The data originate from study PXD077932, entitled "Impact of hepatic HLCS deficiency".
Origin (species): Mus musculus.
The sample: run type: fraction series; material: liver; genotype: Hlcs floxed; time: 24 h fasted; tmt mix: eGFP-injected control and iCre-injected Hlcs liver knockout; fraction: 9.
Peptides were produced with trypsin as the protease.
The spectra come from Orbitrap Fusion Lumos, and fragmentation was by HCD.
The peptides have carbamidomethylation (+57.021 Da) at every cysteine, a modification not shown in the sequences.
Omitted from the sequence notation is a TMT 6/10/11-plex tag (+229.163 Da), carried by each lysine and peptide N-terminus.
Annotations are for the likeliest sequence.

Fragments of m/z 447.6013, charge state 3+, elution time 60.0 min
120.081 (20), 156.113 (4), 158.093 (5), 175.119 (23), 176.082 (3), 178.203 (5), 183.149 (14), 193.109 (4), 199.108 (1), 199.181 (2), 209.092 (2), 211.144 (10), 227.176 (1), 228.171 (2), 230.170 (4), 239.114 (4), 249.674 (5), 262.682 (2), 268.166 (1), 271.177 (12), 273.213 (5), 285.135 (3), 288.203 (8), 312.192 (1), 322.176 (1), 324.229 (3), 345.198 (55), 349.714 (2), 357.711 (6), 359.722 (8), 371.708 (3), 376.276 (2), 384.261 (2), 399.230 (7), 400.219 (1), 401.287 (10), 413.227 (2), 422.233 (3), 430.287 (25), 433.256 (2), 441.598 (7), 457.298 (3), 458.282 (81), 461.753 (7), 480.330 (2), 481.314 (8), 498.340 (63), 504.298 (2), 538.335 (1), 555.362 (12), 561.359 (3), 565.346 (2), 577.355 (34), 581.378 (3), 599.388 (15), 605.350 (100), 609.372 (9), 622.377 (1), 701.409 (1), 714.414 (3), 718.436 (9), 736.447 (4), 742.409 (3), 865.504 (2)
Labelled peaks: 120.081 [imm. F] | 158.093 [y1-NH3+] | 175.119 [y1+] | 183.149 [int. PI-CO] | 199.108 [int. TP] | 199.181 [int. IL-CO] | 211.144 [int. PI] | 227.176 [int. IL] | 230.170 [tag ion] | 239.114 [int. HT] | 249.674 [y4++] | 271.177 [y2-NH3+] | 285.135 [int. FH] | 288.203 [y2+] | 312.192 [int. TPI] | 324.229 [int. PIL] | 345.198 [b1+] | 359.722 [y6-H2O++] | 371.708 [b4++] | 384.261 [y3-NH3+] | 401.287 [y3+] | 413.227 [b5-H2O++] | 422.233 [b5++] | 430.287 [a2+] | 433.256 [y7-H2O++] | 441.598 [prec-H2O+++] | 458.282 [b2+] | 461.753 [b6-H2O++] | 480.330 [y4-H2O+] | 481.314 [y4-NH3+] | 498.340 [y4+] | 577.355 [a3+] | 581.378 [y5-H2O+] | 599.388 [y5+] | 605.350 [b3+] | 714.414 [a4+] | 718.436 [y6-H2O+] | 736.447 [y6+] | 742.409 [b4+] | 865.504 [y7-H2O+]
Candidate sequences:
1. DLFHTPILR [high]
Calculated monoisotopic mass: 1339.7815 Da | Matched intensity: 88% | Bonds covered: 8 of 8 | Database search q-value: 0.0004